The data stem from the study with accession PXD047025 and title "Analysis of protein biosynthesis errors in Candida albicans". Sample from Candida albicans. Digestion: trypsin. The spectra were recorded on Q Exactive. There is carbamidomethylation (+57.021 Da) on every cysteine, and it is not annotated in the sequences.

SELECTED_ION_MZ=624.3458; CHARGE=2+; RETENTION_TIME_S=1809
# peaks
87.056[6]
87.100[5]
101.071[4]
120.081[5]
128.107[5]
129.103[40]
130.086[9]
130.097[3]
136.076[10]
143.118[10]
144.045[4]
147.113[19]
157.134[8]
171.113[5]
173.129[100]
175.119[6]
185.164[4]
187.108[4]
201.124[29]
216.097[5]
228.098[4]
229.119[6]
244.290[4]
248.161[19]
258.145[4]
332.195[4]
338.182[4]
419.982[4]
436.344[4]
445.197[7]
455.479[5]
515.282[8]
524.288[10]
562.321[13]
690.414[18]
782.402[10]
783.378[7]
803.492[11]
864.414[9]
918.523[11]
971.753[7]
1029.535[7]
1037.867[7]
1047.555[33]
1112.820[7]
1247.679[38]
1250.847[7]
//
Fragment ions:
- imm. N, 87.056
- y1-H2O, 129.103
- y1-NH3, 130.086
- y1, 147.113
- a2, 173.129
- b2, 201.124
- internal NT, 216.097
- internal DL, 229.119
- y2, 248.161
- b4, 445.197
- y9-H2O++, 515.282
- y9++, 524.288
- y5, 562.321
- y6, 690.414
- b7-H2O, 782.402
- y7, 803.492
- y8, 918.523
- p, 1247.679
Peptide call: SIEDLKNTVTK
How sure: near certain, 99%
Next best: n/a
Formula: C53H94N14O20
Theoretical neutral mass: 1246.6769 Da
Precursor mass error: +0.1 ppm
Cleavages seen: 7 of 10
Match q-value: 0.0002
Observed mass: 1246.677 Da
Order taken from the database: S1-I2, N7-V9